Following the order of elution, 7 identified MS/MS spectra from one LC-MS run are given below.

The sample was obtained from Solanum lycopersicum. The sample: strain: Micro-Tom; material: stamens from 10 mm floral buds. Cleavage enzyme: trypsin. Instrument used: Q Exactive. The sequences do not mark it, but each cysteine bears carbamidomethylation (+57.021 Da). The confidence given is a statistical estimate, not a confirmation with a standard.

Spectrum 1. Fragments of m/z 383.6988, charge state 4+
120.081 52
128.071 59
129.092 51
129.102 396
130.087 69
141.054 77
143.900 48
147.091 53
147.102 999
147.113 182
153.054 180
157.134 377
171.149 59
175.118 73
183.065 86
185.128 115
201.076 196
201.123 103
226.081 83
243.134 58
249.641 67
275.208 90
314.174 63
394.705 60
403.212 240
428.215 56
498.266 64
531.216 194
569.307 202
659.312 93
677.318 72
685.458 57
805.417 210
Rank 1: ALENADLGSDRDKK (prob. 0.90)
Chemical formula: C62H106N20O25 | Organism: Solanum lycopersicum | Neutral mass: 1530.766 Da
Annotated peaks:
  129.102 y(1)-H2O
  157.134 a(2)
  403.212 y(7)^2+
  805.417 y(7)
  147.113 y(1)
  185.128 b(2)
  275.208 y(2)
  130.087 y(1)-NH3
  314.174 b(3)
  428.215 b(4)

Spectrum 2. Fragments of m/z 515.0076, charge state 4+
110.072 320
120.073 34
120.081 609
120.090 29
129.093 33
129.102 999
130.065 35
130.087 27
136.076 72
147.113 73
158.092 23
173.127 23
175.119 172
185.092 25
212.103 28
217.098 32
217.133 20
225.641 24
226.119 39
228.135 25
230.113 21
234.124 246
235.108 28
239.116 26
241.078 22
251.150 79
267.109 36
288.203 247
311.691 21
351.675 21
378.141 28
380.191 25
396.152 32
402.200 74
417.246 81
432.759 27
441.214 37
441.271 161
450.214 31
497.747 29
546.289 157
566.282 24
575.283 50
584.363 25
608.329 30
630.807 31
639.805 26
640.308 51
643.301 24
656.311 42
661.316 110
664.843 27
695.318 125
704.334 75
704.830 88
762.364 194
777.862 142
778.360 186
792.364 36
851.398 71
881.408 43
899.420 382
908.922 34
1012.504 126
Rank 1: IKNFFEEHLHTDEEIR (prob. 0.98)
Chemical formula: C92H137N25O29 | Organism: Solanum lycopersicum | Neutral mass: 2056.001 Da
Annotated peaks:
  120.081 Imm-F
  899.420 y(7)
  110.072 Imm-H
  288.203 y(2)
  762.364 y(6)
  778.360 y(12)^2+ iso1
  175.119 y(1)
  546.289 y(4)
  777.862 y(12)^2+
  1012.504 y(8)
  695.318 y(11)-H2O^2+
  661.316 y(5)
  704.830 y(11)^2+ iso1
  417.246 y(3)
  251.150 internal HL
  704.334 y(11)^2+
  851.398 y(13)^2+
  575.283 y(9)^2+
  881.408 y(7)-H2O
  441.214 y(7)-H2O^2+
  267.109 internal EH
  396.152 internal EEH
  630.807 y(10)-H2O^2+
  450.214 y(7)^2+
  497.747 y(8)-H2O^2+
  378.141 internal EEH-H2O
  239.116 internal HT
  639.805 y(10)^2+
  380.191 internal EHL
  566.282 y(9)-H2O^2+
  643.301 y(5)-H2O
  158.092 y(1)-NH3

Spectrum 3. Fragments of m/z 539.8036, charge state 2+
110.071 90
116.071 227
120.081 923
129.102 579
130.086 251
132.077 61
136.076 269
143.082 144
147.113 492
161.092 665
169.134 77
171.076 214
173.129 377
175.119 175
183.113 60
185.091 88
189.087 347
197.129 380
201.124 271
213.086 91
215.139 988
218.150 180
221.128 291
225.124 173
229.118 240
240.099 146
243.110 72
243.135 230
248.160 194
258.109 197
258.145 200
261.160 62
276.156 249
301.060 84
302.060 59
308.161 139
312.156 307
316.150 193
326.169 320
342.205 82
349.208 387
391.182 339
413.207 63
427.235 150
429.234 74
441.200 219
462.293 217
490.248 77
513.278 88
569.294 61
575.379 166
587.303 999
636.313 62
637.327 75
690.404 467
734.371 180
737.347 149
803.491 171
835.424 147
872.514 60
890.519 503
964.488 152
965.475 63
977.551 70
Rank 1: TSSLDILTTK (prob. 0.99)
Chemical formula: C46H83N11O18 | Organism: Solanum lycopersicum | Neutral mass: 1077.593 Da
Annotated peaks:
  161.092 a(2)
  129.102 y(1)-H2O
  890.519 y(8)
  147.113 y(1)
  690.404 y(6)
  349.208 y(3)
  189.087 b(2)
  130.086 y(1)-NH3
  462.293 y(4)
  171.076 b(2)-H2O
  258.109 b(3)-H2O
  248.160 y(2)
  316.150 internal SLD
  803.491 y(7)
  575.379 y(5)
  342.205 internal LDI
  429.234 internal SLDI
  977.551 y(9)
  872.514 y(8)-H2O

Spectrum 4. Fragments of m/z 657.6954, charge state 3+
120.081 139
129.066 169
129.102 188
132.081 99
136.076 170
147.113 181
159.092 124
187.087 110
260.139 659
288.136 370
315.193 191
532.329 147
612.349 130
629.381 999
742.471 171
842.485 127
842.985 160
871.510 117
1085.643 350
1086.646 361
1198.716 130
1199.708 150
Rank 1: TWGQGDKITLELPMILR (prob. 0.90)
Chemical formula: C89H147N23O25S | Organism: Solanum lycopersicum | Neutral mass: 1970.064 Da
Annotated peaks:
  629.381 y(5)
  260.139 a(2)
  288.136 b(2)
  1086.646 y(9) iso1
  1085.643 y(9)
  315.193 y(5)^2+
  742.471 y(6)
  842.985 y(15)^2+ iso1
  532.329 y(4)
  1198.716 y(10)
  612.349 y(5)-NH3
  842.485 y(15)^2+
  159.092 Imm-W
  871.510 y(7)

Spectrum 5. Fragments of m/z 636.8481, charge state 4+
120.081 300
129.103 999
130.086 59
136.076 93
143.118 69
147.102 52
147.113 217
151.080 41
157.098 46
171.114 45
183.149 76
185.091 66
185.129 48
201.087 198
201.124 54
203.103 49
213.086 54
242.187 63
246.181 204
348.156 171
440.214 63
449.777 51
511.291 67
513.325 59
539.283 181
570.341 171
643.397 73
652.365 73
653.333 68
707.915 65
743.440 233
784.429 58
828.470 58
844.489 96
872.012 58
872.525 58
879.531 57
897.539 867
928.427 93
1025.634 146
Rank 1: ETQKPSMSGLAEFLKPLNDVIVK (prob. 0.90)
Chemical formula: C114H190N28O35S | Organism: Solanum lycopersicum | Neutral mass: 2543.363 Da
Annotated peaks:
  129.103 y(1)-H2O
  897.539 y(8)
  120.081 Imm-F
  743.440 y(13)^2+
  147.113 y(1)
  246.181 y(2)
  201.087 internal AE
  539.283 internal PLNDV
  348.156 internal AEF
  1025.634 y(9)
  928.427 b(9)-H2O
  652.365 internal PLNDVI
  643.397 y(11)^2+
  143.118 internal GL-CO
  185.091 internal PS
  707.915 y(12)^2+
  440.214 internal PLND
  242.187 internal LK
  130.086 y(1)-NH3
  513.325 y(9)^2+
  872.012 y(16)^2+
  879.531 y(8)-H2O
  213.086 b(2)-H2O
  203.103 a(2)
  185.129 internal LA
  157.098 internal PS-CO
  171.114 internal GL

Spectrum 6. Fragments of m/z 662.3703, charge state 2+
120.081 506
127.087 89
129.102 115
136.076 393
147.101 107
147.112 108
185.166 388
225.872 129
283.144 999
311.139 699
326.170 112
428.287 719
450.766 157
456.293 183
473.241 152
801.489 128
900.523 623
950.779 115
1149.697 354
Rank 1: FYIPEVFPALK (prob. 0.90)
Chemical formula: C68H98N12O15 | Organism: Solanum lycopersicum | Neutral mass: 1322.726 Da
Annotated peaks:
  283.144 a(2)
  428.287 y(4)
  311.139 b(2)
  900.523 y(8)
  120.081 Imm-F
  136.076 Imm-Y
  450.766 y(8)^2+
  473.241 internal PEVF
  129.102 y(1)-H2O
  326.170 internal PEV
  147.112 y(1)

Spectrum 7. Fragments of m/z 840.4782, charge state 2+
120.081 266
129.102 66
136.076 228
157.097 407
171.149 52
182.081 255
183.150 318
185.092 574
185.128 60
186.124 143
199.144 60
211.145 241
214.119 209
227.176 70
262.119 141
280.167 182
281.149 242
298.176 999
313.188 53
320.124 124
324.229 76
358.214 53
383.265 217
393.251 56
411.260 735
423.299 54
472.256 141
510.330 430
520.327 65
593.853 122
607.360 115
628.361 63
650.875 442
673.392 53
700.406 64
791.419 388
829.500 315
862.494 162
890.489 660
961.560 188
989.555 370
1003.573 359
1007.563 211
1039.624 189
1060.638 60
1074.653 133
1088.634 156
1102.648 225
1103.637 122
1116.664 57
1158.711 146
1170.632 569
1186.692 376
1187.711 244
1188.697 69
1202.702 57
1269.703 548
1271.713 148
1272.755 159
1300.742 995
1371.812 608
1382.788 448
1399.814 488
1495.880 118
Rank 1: SPILVYRPLFNVVY (prob. 0.99)
Chemical formula: C83H126N18O19 | Organism: Solanum lycopersicum | Neutral mass: 1678.942 Da
Annotated peaks:
  298.176 b(3)
  1300.742 b(11)
  411.260 b(4)
  1371.812 a(12)
  185.092 b(2)
  1170.632 y(9)
  1269.703 y(10)
  1399.814 b(12)
  1382.788 y(11)
  650.875 b(11)^2+
  510.330 b(5)
  157.097 a(2)
  1186.692 b(10)
  183.150 internal PI-CO
  829.500 b(7)
  120.081 Imm-F
  182.081 y(1)
  281.149 y(2)
  211.145 internal PI
  136.076 Imm-Y
  383.265 a(4)
  1007.563 y(8)
  214.119 internal NV
  1039.624 b(9)
  280.167 b(3)-H2O
  1272.755 a(11)
  1158.711 a(10)
  186.124 internal NV-CO
  472.256 internal PLFN
  262.119 internal FN
  593.853 b(10)^2+
  1495.880 y(12)
  324.229 internal PIL
  227.176 internal IL
  520.327 b(9)^2+
  700.406 b(12)^2+
  199.144 internal VV
  393.251 b(4)-H2O
  423.299 internal PILV
  358.214 internal PLF
  313.188 internal NVV
  673.392 b(6)
  171.149 internal VV-CO